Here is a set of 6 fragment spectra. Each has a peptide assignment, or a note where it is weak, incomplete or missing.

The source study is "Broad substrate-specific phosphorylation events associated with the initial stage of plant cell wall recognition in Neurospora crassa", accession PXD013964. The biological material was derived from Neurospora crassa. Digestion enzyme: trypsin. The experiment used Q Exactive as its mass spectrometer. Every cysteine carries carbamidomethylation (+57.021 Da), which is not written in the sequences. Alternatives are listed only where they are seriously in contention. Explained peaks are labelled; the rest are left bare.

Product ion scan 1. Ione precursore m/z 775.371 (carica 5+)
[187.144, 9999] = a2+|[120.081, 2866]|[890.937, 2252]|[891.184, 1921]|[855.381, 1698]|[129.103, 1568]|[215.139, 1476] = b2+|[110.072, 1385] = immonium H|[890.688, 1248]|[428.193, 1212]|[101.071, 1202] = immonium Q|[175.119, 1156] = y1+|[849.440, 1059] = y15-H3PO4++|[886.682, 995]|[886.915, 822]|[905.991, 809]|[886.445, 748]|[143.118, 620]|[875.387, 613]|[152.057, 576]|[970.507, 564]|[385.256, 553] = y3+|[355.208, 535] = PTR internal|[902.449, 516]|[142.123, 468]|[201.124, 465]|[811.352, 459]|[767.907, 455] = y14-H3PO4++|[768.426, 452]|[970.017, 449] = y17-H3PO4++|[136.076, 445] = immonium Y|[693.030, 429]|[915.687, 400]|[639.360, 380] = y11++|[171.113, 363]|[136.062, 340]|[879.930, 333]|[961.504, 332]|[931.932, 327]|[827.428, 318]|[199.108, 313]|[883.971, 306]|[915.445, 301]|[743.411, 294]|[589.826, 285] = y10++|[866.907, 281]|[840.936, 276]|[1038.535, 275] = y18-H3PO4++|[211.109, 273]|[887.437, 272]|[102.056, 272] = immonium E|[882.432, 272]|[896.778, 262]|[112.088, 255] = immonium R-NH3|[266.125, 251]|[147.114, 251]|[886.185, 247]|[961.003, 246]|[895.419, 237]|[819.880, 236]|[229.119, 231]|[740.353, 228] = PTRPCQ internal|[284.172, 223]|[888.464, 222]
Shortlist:
* TIPTRPCQDPTSNETHQLYS(ph)TSVNSVAHREPLR isolated at M+1 (40%)
* TIPTRPCQDPTSNETHQLYSTS(ph)VNSVAHREPLR isolated at M+1 (30%)
* TIPTRPCQDPTSNETHQLYST(ph)SVNSVAHREPLR isolated at M+1 (15%)
Protein: Sulfate transporter (NCU02632, Q7SDH8)
Taxon: Neurospora crassa
Neutral mass: 3871.819 Da (M+1 peak)

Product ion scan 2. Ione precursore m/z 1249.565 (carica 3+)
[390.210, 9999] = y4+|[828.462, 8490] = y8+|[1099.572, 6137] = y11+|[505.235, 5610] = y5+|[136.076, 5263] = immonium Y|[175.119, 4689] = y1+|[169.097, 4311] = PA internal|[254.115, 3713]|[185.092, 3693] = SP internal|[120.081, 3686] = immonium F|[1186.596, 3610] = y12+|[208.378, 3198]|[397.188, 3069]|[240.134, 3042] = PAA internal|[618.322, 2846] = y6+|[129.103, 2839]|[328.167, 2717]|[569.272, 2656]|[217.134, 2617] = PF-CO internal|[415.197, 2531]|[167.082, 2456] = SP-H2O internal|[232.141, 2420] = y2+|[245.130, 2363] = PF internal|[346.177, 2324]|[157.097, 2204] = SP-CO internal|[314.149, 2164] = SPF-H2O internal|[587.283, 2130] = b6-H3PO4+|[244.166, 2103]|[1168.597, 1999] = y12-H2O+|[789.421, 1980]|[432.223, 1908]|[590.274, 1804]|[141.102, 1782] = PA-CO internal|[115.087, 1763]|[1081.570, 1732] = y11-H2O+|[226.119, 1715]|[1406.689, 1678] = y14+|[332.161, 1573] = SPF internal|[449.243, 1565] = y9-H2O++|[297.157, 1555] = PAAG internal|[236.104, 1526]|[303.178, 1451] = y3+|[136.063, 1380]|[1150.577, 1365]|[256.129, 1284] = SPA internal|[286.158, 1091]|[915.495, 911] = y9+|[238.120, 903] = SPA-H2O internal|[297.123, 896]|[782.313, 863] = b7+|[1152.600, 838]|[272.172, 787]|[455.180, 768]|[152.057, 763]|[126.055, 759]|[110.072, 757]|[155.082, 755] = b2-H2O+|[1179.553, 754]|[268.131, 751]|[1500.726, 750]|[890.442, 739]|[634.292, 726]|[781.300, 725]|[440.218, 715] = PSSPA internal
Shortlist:
* ATSPFT(ph)PTSPFSYGGYSPSSPAAGYSPSSPLLDSAGR isolated at M+2 (20%)
* ATS(ph)PFTPTSPFSYGGYSPSSPAAGYSPSSPLLDSAGR isolated at M+2 (20%)
* ATSPFTPTSPFSYGGYS(ph)PSSPAAGYSPSSPLLDSAGR isolated at M+2 (15%)
* ATSPFTPTSPFSYGGYSPSS(ph)PAAGYSPSSPLLDSAGR isolated at M+2 (10%)
Neutral mass: 3745.673 Da (M+2 peak)

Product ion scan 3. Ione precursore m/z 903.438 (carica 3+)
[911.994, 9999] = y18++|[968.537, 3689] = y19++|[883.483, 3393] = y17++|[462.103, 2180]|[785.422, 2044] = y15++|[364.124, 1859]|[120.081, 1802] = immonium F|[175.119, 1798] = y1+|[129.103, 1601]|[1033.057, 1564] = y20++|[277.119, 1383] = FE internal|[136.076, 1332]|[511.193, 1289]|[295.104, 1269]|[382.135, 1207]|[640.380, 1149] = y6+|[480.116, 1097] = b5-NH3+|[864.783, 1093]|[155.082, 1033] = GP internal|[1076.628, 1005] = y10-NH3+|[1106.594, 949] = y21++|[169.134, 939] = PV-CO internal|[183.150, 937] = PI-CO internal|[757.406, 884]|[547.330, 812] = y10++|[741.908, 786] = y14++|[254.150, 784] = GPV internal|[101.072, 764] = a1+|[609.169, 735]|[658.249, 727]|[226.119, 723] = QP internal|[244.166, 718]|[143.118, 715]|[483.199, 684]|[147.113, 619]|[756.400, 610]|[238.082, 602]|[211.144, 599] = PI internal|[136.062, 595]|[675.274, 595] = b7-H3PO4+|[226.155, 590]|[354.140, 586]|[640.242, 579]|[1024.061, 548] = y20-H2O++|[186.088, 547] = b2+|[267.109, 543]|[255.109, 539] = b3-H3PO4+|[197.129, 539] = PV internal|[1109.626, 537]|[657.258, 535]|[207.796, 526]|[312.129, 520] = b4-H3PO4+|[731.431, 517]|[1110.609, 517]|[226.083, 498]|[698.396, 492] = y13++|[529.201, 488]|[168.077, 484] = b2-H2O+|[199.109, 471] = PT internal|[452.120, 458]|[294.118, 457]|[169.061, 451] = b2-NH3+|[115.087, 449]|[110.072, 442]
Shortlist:
* QGS(ph)GSFEIGPVSSSSQPISRPTPIGR (75%)
* QGSGS(ph)FEIGPVSSSSQPISRPTPIGR (20%)
Protein: Stress response protein nst1 (nst1, Q7S8V3)
Taxon: Neurospora crassa
Neutral mass: 2707.292 Da

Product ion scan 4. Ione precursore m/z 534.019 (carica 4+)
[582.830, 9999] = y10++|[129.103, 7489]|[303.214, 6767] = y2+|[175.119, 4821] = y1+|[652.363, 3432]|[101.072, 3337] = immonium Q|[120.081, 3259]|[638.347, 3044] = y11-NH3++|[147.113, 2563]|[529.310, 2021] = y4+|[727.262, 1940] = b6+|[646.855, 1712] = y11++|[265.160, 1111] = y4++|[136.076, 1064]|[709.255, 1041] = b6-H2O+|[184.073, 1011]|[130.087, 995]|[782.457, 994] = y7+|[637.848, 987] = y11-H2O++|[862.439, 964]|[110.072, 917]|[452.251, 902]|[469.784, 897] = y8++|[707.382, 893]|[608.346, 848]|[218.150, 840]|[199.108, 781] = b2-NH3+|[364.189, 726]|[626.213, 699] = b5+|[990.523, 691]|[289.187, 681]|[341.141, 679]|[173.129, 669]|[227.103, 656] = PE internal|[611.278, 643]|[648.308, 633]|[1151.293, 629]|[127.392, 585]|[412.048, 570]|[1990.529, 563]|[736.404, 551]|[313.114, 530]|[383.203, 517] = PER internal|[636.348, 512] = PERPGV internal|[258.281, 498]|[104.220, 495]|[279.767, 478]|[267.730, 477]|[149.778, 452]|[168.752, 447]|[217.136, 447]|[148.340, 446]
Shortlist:
* KST(ph)NDTIQPERPGVPEKR isolated at M+1 (55%)
* KS(ph)TNDTIQPERPGVPEKR isolated at M+1 (40%)
Protein: DUF2406 domain-containing protein (NCU09108, V5IPM0)
Taxon: Neurospora crassa
Neutral mass: 2132.047 Da (M+1 peak)

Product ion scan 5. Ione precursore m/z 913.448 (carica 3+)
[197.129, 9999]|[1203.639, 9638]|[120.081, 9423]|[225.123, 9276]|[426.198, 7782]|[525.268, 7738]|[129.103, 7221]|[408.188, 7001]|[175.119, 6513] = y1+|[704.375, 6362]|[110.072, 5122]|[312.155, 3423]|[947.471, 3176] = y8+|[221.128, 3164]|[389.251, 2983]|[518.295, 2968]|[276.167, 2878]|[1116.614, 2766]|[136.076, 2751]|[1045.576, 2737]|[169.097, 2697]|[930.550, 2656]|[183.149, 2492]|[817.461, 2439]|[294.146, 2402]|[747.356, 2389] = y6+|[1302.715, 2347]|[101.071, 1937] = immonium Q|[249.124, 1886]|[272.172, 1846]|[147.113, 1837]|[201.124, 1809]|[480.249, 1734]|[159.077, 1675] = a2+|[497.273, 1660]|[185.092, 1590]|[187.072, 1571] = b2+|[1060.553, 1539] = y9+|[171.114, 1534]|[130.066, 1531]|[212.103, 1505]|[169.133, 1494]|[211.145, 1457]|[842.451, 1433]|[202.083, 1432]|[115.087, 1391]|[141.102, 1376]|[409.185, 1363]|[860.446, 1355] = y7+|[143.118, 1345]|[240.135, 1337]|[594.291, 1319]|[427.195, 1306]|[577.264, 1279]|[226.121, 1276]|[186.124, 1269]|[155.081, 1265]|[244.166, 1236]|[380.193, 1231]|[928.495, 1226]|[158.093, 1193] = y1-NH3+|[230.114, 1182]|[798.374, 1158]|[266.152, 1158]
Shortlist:
* GEIS(ph)PSKKGDADAVAGLLSLSQGNWR isolated at M+2 (55%)
* GEISPS(ph)KKGDADAVAGLLSLSQGNWR isolated at M+2 (5%)
Neutral mass: 2737.322 Da (M+2 peak)

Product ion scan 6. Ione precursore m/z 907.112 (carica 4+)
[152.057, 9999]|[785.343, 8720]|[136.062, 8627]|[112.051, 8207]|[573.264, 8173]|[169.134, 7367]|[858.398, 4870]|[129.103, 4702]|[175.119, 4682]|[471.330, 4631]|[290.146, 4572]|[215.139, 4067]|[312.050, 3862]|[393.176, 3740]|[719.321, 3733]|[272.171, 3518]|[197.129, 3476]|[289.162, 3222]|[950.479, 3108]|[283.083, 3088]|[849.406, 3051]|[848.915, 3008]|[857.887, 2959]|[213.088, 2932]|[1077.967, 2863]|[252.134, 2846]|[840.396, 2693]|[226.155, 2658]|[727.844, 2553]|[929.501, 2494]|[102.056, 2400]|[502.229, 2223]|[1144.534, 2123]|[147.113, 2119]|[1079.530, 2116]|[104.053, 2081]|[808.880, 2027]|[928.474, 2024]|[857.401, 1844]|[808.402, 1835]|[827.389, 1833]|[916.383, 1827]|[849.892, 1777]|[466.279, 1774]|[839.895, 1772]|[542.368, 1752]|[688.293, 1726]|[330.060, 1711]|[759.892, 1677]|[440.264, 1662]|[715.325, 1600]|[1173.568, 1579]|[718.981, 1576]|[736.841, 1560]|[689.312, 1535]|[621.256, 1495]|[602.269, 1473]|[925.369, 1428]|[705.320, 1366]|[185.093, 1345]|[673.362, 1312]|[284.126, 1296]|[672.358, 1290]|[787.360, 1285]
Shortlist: no peptide assigned
Neutral mass: 3624.419 Da